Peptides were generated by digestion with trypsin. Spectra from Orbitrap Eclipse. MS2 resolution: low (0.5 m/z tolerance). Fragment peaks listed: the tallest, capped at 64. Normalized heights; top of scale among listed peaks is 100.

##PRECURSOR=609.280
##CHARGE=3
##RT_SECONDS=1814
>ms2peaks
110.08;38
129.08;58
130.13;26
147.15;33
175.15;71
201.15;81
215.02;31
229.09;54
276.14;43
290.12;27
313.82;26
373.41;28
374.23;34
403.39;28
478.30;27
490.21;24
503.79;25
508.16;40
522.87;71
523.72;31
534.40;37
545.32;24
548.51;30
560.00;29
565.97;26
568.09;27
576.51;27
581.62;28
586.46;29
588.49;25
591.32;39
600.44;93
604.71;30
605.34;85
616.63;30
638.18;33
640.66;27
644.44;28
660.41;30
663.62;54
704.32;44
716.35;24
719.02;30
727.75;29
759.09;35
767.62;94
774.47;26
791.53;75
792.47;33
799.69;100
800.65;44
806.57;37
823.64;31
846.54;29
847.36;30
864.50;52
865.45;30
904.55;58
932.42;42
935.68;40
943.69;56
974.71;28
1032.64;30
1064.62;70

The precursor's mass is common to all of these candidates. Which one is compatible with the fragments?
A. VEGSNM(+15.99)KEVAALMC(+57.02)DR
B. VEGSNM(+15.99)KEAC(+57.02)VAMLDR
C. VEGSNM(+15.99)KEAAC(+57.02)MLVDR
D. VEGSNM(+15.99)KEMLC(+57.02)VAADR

Select B (VEGSNM(+15.99)KEAC(+57.02)VAMLDR).

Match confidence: almost certain, 99%
Assigned peaks:
y1	175.15
a2	201.15
b2	229.09
y2	290.12
b4	373.41
y3	403.39
y4	534.40
y15+++	576.51
y5	605.34
y6	704.32
y12++	727.75
y14++	799.69
y7-H2O	846.54
y7	864.50
y7 isotope	865.45
y8	935.68
y9	1064.62